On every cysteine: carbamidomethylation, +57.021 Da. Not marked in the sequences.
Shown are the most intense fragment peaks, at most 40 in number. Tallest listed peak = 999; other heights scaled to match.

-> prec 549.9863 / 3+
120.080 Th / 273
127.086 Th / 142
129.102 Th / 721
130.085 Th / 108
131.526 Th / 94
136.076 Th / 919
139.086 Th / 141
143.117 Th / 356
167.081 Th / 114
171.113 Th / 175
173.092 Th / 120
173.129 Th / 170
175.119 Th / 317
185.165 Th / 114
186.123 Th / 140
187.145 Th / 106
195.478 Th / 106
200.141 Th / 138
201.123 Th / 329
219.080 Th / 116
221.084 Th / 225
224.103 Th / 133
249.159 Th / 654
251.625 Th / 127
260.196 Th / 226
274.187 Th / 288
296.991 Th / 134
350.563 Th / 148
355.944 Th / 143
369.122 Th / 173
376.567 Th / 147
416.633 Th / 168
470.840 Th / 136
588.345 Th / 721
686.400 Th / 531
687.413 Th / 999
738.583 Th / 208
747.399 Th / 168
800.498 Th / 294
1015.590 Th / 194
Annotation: Imm-Y 136.076 | y1 175.119 | int(GK) 186.123 | a2 249.159 | y2 274.187 | y5 588.345 | y12²⁺ 686.400 | y6 687.413 | b6 747.399 | y7 800.498 | y9 1015.590
Peptide: YIKDLNTLVGKEVR
Conf.: secure, 99%
Not ruled out: none in contention
Modified residues: none | Theoretical neutral mass: 1646.9356 Da | Precursor error: +0.9 ppm | Explained intensity: 50% | Residues whose order the peaks leave open: Y1-I2, K3-L5, G10-E12

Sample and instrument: Species listed for the study: Anaerostipes caccae and Pseudoramibacter alactolyticus. The sample: material: cells; time: mid-exponential phase. Proteins were proteolysed with trypsin. Instrument: Q Exactive (fragmentation by HCD).